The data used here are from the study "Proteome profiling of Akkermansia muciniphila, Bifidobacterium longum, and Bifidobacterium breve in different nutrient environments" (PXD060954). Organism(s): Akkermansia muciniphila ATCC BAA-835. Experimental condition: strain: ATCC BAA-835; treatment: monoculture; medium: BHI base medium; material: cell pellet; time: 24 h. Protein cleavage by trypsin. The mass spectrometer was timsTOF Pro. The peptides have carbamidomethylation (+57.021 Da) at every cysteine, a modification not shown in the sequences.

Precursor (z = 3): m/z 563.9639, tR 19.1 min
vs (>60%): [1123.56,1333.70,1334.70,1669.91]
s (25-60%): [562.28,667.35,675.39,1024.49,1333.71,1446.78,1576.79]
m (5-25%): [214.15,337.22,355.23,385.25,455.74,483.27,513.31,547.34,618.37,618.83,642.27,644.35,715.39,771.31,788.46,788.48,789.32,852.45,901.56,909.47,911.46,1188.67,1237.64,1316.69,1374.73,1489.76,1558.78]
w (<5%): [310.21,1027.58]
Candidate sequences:
1) LSDADGTELLGAFRPK | 99%
Calculated monoisotopic mass: 1688.8733 Da; Mass error: -2.1 ppm; Explained intensity: 23%; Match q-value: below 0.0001; From protein: Alpha/beta hydrolase (Amuc_0194, B2UM89); Measured neutral mass: 1688.870 Da; Residues the ladder does not order: A4-D5, G6-E8, F13-K16
Annotation:
675.39,y6
1576.79,y15
1489.76,y14
788.48,y7
789.32,b8
1374.73,y13
547.34,y4
618.37,y5
771.31,b8-18
1188.67,y11
901.56,y8
642.27,b7-18
1558.78,y15-18
Likely co-fragmented peptide: QILPIVNGHAMQPLR [z=3] - b3 355.23, y3 385.25, y4 513.31, y5 644.35, y6 715.39, y7 852.45, y8 909.47